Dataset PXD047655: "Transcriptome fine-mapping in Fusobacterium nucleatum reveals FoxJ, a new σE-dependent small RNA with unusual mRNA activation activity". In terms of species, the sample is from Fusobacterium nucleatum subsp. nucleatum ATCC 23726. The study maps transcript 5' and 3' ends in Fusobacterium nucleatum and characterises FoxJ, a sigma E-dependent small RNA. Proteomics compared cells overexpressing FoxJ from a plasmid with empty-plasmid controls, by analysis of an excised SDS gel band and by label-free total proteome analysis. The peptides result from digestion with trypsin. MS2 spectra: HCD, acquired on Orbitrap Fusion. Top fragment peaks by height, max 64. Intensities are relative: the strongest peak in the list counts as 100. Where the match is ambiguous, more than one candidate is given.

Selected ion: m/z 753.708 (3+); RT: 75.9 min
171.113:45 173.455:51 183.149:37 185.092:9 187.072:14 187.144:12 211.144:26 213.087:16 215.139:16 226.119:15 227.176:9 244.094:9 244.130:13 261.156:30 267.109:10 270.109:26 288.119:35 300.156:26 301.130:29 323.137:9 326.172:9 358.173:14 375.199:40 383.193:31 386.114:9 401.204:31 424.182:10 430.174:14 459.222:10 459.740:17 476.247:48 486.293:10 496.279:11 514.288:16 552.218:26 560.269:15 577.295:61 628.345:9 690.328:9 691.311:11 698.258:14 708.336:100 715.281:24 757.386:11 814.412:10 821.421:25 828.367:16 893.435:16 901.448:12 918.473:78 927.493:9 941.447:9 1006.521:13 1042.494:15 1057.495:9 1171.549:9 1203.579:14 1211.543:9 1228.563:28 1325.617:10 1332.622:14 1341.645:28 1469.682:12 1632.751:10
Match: IGETLIYHENGNPLMTTNNK - 0.99
Modified residues: none
Elemental formula: C97H155N27O33S
Calculated mass: 2258.1001 Da
Bond coverage: 15 of 19
From protein: MORN repeat protein (HMPREF0397_0397, D5RB12)
Position in protein: 123-142
Neutral mass: 2258.102 Da
Annotated peaks: b2 (171.113); int. PL-CO (183.149); int. GE (187.072); int. TL-CO (187.144); int. PL (211.144); int. TL (215.139); int. LI (227.176); int. EN (244.094); y2-NH3 (244.130); y2 (261.156); int. HE (267.109); int. GET-H2O (270.109); int. GET (288.119); b3 (300.156); int. YH (301.130); y3-NH3 (358.173); y3 (375.199); b4-H2O (383.193); b4 (401.204); int. YHE (430.174); y4-NH3 (459.222); y8++ (459.740); y4 (476.247); a5 (486.293); b5-H2O (496.279); b5 (514.288); y5-NH3 (560.269); y5 (577.295); y6-H2O (690.328); y6-NH3 (691.311); y6 (708.336); y7 (821.421); y8-NH3 (901.448); y8 (918.473); b8 (927.493); y11 (1203.579); y12 (1332.622); b12 (1341.645); y13 (1469.682); y14 (1632.751)